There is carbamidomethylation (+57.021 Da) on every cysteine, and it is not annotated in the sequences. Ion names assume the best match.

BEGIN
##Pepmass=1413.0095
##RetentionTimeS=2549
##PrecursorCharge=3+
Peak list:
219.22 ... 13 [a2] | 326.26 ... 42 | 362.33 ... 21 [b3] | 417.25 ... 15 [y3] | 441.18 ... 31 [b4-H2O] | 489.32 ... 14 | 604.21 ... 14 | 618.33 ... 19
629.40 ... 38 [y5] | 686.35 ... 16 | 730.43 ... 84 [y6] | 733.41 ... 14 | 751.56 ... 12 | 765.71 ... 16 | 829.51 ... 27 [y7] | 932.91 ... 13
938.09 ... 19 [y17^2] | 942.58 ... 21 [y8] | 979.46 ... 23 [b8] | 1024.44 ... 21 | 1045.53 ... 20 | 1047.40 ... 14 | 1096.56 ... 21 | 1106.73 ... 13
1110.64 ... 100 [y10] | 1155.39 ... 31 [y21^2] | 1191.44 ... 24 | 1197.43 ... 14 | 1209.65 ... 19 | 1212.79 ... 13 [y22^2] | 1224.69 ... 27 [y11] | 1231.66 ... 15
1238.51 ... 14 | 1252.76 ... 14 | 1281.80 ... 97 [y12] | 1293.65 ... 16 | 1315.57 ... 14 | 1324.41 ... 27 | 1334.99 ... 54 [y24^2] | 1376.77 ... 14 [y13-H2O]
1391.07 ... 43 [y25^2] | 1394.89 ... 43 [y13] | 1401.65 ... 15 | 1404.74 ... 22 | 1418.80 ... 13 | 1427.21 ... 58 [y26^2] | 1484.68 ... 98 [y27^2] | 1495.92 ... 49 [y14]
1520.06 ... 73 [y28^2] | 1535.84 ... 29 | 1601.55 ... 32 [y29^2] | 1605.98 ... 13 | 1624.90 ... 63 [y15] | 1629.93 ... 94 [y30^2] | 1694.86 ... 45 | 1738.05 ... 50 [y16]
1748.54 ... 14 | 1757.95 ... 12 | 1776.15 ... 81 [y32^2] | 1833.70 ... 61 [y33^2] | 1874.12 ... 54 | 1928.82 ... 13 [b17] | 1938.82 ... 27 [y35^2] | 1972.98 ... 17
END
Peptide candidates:
1) FVDPLDYEGYADAIDEDTAYVHLETIGNPALVTPDIER	99%
PTMs: none | Theoretical neutral mass: 4236.0063 Da | Precursor mass error: +0.1 ppm | Intensity explained: 69% | Backbone bonds with an ion: 25 of 37 | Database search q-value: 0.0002 | Measured neutral mass: 4236.007 Da | Residues whose order the peaks leave open: F1-D3, P4-L5, Y7-E8, D15-E16, T18-V21, P29-A30, P34-D35, I36-R38

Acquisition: The peptides come from proteins digested with trypsin. Spectra from Orbitrap Fusion Lumos. Low-resolution MS/MS; allow 0.5 m/z on fragment masses.